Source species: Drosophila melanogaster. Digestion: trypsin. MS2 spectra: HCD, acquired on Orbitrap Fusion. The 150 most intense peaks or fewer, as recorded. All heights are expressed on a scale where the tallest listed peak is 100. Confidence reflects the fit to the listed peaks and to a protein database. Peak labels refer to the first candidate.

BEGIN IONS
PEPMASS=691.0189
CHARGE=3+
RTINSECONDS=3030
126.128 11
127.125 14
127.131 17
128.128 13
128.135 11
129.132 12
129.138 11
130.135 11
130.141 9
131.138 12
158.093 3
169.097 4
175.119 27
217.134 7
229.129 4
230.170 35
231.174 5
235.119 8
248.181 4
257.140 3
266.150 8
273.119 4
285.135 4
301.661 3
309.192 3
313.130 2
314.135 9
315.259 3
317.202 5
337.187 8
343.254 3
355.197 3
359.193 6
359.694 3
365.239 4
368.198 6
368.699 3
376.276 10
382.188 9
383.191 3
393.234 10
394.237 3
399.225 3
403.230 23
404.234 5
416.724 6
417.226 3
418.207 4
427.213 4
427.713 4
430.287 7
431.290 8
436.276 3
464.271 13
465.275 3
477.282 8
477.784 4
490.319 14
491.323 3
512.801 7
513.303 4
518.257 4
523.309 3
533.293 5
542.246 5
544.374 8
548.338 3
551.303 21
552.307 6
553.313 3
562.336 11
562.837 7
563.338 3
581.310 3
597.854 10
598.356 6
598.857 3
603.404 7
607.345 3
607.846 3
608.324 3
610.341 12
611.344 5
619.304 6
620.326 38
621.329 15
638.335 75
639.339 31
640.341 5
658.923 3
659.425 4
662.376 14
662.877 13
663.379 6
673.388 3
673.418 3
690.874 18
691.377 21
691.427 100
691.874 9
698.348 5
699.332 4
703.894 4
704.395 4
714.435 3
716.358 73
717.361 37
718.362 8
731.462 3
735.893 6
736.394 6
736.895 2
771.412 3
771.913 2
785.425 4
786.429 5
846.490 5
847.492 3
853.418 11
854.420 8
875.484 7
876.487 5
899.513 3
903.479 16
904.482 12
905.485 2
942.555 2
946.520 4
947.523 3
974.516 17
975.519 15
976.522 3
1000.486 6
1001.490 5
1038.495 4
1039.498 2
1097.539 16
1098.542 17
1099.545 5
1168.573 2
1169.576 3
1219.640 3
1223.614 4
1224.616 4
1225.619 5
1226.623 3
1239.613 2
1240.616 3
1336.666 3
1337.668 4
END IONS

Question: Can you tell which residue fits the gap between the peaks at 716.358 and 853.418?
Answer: Between the peaks lies a gap of 137.060, matching histidine (H), for which the residue mass is 137.059.

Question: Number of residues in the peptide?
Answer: The peptide has 17 residues.

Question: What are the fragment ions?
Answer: reporter ion 126.13, reporter ion 127.13, reporter ion 127.13, reporter ion 128.13, reporter ion 128.14, reporter ion 129.13, reporter ion 129.14, reporter ion 130.14, reporter ion 130.14, reporter ion 131.14, y1-NH3 158.09, int PA 169.10, y1 175.12, intact tag 230.17, intact tag iso1 231.17, int HP 235.12, int FH-CO 257.14, int PPA 266.15, y2-NH3 273.12, int FH 285.14, int PTD 314.14, int PPAA 337.19, a1 365.24, int PFH 382.19, int PFH iso1 383.19, b1 393.23, b1 iso1 394.24, y3 403.23, y3 iso1 404.23, y7-H2O^2+ 418.21, y7^2+ 427.21, y7^2+ iso1 427.71, a2 436.28, b2 464.27, b2 iso1 465.28, y4 518.26, a3 523.31, b3-H2O 533.29, int PTDID 542.25, b3 551.30, b3 iso1 552.31, b3 iso2 553.31, int PPAAPF 581.31, a4 610.34, a4 iso1 611.34, y5 619.30, b4-H2O 620.33, b4-H2O iso1 621.33, b4 638.34, b4 iso1 639.34, b4 iso2 640.34, y6-H2O 698.35, y6-NH3 699.33, y6 716.36, y6 iso1 717.36, y6 iso2 718.36, y7 853.42, y7 iso1 854.42, a7 875.48, a7 iso1 876.49, b7 903.48, b7 iso1 904.48, b7 iso2 905.49, a8 946.52, a8 iso1 947.52, b8 974.52, b8 iso1 975.52, b8 iso2 976.52, y8 1000.49, y8 iso1 1001.49, y9 1097.54, y9 iso1 1098.54, y9 iso2 1099.55, y10 1168.57, y10 iso1 1169.58, y11 1239.61, y11 iso1 1240.62, y12 1336.67, y12 iso1 1337.67

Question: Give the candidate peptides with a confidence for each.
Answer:
1. (+229.16)-YASSPPAAPFHPTDIDR (very high)

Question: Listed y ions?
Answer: y1, y3, y4, y5, y6, y7, y8, y9, y10, y11 and y12.

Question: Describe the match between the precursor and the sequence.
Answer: The theoretical value, m/z 691.0197, yields a relative error of -1.2 ppm.